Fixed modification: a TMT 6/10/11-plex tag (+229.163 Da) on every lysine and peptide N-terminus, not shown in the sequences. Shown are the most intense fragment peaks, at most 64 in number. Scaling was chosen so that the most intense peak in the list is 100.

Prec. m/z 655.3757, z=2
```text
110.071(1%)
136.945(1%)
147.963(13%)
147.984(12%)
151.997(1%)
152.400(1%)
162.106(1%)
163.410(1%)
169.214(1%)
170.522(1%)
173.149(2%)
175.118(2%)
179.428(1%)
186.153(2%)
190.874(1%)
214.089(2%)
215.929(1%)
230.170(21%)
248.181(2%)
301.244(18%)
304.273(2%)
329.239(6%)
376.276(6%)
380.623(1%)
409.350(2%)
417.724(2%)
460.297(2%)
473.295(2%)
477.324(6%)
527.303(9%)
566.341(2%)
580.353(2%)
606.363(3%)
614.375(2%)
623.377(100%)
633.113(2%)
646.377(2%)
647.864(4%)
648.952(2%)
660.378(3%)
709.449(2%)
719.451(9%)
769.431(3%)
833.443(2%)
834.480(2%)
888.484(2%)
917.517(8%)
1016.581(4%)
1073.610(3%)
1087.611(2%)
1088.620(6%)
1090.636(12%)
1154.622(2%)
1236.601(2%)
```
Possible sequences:
1. VM(+15.99)DLETK	almost certain
Chemical formula: C51[13C]8H102N10[15N]2O18S; Calculated mass: 1308.7365 Da; Intensity explained: 64%; Bonds covered: 6 of 6; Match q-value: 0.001; Taxon: Canis lupus; Precursor neutral mass: 1308.737 Da; Order taken from the database: none
What each peak is:
```text
110.071(1%) = unknown
136.945(1%) = unknown
147.963(13%) = unknown
147.984(12%) = unknown
151.997(1%) = unknown
152.400(1%) = unknown
162.106(1%) = unknown
163.410(1%) = unknown
169.214(1%) = unknown
170.522(1%) = unknown
173.149(2%) = unknown
175.118(2%) = unknown
179.428(1%) = unknown
186.153(2%) = unknown
190.874(1%) = unknown
214.089(2%) = unknown
215.929(1%) = unknown
230.170(21%) = cleaved tag
248.181(2%) = unknown
301.244(18%) = a1
304.273(2%) = unknown
329.239(6%) = b1
376.276(6%) = y1
380.623(1%) = unknown
409.350(2%) = unknown
417.724(2%) = unknown
460.297(2%) = y2-NH3
473.295(2%) = unknown
477.324(6%) = y2
527.303(9%) = b3-CH4SO
566.341(2%) = unknown
580.353(2%) = unknown
606.363(3%) = y3
614.375(2%) = unknown
623.377(100%) = precursor-CH4SO^2+
633.113(2%) = unknown
646.377(2%) = precursor-H2O^2+
647.864(4%) = unknown
648.952(2%) = unknown
660.378(3%) = unknown
709.449(2%) = unknown
719.451(9%) = y4
769.431(3%) = b5-CH4SO
833.443(2%) = unknown
834.480(2%) = y5
888.484(2%) = unknown
917.517(8%) = y6-CH4SO
1016.581(4%) = unknown
1073.610(3%) = unknown
1087.611(2%) = unknown
1088.620(6%) = unknown
1090.636(12%) = unknown
1154.622(2%) = unknown
1236.601(2%) = unknown
```

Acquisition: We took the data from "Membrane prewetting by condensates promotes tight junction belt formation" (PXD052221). The specimen is from Canis lupus familiaris. Enzyme used for proteolysis: trypsin. Mass spectrometer: Orbitrap Fusion Lumos.